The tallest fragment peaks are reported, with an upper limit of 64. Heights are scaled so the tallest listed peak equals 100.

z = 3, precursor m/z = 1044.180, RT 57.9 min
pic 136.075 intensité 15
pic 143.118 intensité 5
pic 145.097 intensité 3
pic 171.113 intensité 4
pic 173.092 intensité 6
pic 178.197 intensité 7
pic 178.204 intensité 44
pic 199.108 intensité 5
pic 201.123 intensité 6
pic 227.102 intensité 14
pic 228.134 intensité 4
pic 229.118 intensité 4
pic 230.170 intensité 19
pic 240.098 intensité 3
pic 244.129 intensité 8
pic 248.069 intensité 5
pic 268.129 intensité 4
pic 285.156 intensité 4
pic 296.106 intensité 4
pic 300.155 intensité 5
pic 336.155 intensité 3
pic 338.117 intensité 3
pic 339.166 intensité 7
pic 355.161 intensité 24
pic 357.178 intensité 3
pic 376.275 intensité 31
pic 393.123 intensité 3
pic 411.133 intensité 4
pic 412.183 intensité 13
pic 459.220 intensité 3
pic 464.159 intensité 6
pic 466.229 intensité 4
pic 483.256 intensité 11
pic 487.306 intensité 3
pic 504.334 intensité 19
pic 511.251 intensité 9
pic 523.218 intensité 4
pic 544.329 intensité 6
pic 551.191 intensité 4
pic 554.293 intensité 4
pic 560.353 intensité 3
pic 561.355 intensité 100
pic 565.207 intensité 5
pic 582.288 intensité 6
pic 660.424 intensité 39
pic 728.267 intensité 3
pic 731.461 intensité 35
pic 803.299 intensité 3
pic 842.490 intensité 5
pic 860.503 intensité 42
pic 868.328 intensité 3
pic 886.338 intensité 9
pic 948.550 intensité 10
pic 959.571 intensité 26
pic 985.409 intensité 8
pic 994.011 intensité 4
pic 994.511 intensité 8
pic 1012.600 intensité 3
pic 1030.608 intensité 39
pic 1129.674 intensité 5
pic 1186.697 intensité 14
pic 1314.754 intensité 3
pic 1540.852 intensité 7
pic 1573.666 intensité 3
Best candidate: TAYSC[Carbamidomethyl]YGTVSSLNGEPEQGVAVEAVGQK[TMT6plex]
Conf.: 0.99
Alternatives: n/a
PTMs: carbamidomethylation on C5 and a TMT 6/10/11-plex tag on K28; Explained intensity: 80%; Bond coverage: 15 of 27; Taxon: Mus musculus; Precursor neutral mass: 3129.518 Da
Labelled peaks:
136.075 → Imm-Y
143.118 → internal VA-CO
145.097 → a2
171.113 → internal VA
173.092 → b2
199.108 → internal EP-CO
201.123 → internal TV
227.102 → internal EP
228.134 → internal LN
229.118 → internal VE
230.170 → whole tag
248.069 → internal SC[Carbamidomethyl]
285.156 → internal LNG
300.155 → internal AVE
336.155 → b3
355.161 → internal PEQ
357.178 → internal EAVG
376.275 → y1
393.123 → internal YSC[Carbamidomethyl]-H2O
411.133 → internal YSC[Carbamidomethyl]
412.183 → internal PEQG
487.306 → y2-NH3
504.334 → y2
511.251 → internal PEQGV
544.329 → y3-NH3
561.355 → y3
565.207 → b5-H2O
582.288 → internal PEQGVA
660.424 → y4
728.267 → b6-H2O
731.461 → y5
803.299 → b7
842.490 → y6-H2O
860.503 → y6
886.338 → b8-H2O
959.571 → y7
985.409 → b9-H2O
1012.600 → y8-H2O
1030.608 → y8
1129.674 → y9
1186.697 → y10
1314.754 → y11
1540.852 → y13

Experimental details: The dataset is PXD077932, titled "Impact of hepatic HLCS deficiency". The sample was taken from Mus musculus. Cleaved with trypsin. Mass spectrometer Orbitrap Fusion Lumos, fragmentation HCD.